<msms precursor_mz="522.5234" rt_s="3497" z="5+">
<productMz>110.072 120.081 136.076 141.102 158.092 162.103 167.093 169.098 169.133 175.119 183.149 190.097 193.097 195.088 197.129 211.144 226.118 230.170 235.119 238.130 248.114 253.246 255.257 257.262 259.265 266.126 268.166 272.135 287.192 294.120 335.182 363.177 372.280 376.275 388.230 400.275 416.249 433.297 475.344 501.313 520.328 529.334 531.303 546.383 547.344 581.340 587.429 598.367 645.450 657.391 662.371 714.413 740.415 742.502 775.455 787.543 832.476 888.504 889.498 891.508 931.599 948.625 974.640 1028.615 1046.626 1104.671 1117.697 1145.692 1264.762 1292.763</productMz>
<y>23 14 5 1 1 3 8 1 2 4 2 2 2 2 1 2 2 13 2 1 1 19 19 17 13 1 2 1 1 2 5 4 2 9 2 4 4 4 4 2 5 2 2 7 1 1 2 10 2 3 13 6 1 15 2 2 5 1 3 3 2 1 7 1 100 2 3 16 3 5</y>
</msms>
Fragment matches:
376.275  y1
475.344  y2
546.383  y3
645.450  y4
742.502  y5
1104.671  y9
587.429  b1
787.543  b3
931.599  b5
1046.626  b6
1145.692  b7
1292.763  b8
1028.615  b6-H2O
1117.697  a7
1264.762  a8
141.102  int. PA-CO
167.093  int. GH-CO
169.098  int. PA
169.133  int. PV-CO
183.149  int. IP-CO
195.088  int. GH
197.129  int. PV
211.144  int. IP
226.118  int. PAG
235.119  int. HP
266.126  int. AGH
268.166  int. PVA
363.177  int. PAGH
110.072  immonium H
120.081  immonium F
230.170  tag ion
Likeliest peptide: (+229.16)-K(+229.16)LSSGDVFVIPAGHPVAVK(+229.16)
Estimated probability: 99%
Formula: C113[13C]12H205N26[15N]3O30
Monoisotopic mass: 2607.5721 Da
Mass error: +3.3 ppm
Intensity explained: 58%
Cleavages seen: 12 of 18
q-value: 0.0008
Precursor neutral mass: 2607.581 Da
Residues the ladder does not order: L2-S3, S4-G5, V9-I10, P11-H14

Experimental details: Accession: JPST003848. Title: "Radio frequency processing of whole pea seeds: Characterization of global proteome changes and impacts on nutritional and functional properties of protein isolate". Species: Lathyrus oleraceus subsp. oleraceus. The sample: material: seed protein isolate. Protease: trypsin. Acquired on Q Exactive.